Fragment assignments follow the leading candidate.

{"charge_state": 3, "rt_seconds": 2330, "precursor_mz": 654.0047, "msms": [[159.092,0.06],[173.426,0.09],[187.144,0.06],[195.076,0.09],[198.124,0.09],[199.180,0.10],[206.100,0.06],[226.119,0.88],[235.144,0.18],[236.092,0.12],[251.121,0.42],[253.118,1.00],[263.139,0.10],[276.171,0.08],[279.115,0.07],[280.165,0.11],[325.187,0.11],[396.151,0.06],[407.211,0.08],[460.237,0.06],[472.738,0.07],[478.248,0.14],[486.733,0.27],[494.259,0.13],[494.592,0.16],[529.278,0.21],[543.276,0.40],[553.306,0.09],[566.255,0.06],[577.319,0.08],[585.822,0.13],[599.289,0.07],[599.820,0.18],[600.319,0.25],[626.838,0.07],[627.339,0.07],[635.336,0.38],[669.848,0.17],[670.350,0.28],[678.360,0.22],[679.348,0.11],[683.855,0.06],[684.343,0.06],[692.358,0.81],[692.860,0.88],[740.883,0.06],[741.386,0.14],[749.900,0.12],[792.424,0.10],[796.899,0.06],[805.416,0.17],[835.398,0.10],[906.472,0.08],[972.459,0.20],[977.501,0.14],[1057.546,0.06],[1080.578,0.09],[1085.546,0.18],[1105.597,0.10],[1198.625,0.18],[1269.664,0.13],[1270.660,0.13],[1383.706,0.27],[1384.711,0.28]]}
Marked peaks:
253.118,y(2) +YA
279.115,b(2) +MF
407.211,b(3) +K
478.248,b(4) +A
577.319,b(5) +V
835.398,b(7) +EE
972.459,b(8) +H
486.733,b(8)²⁺
1085.546,b(9) +L
543.276,b(9)²⁺
1198.625,b(10) +I
599.820,b(10)²⁺
1269.664,b(11) +A
635.336,b(11)²⁺
1383.706,b(12) +N
692.358,b(12)²⁺
740.883,b(13)²⁺ +P
906.472,y(16)-NH3²⁺
460.237,b(4)-H2O
251.121,a(2)
1057.546,a(9)
198.124,internal PQ-CO
226.119,internal PQ
235.144,internal VY-CO
263.139,internal VY
276.171,internal FK
325.187,internal PQV
396.151,internal EEH
600.319,b(10)²⁺ iso1
692.860,b(12)²⁺ iso1
1270.660,b(11) iso1
1384.711,b(12) iso1
Peptide candidates:
- MFKAVEEHLIANPQVYA | confident
Chemical formula: C90H138N22O25S | Bond coverage: 12 of 16 | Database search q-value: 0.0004 | Source protein: Bet v I/Major latex protein domain-containing protein (BVRB_7g165090, A0A0J8C0U2) | Residues: 145-161 | Species: Beta vulgaris | Observed mass: 1958.992 Da | Order not fixed by the main ion series: M1-F2, Q14-V15, Y16-A17

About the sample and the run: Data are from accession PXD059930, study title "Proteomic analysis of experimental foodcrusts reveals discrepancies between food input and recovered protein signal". The protease used was trypsin. Measured on Orbitrap Fusion (HCD).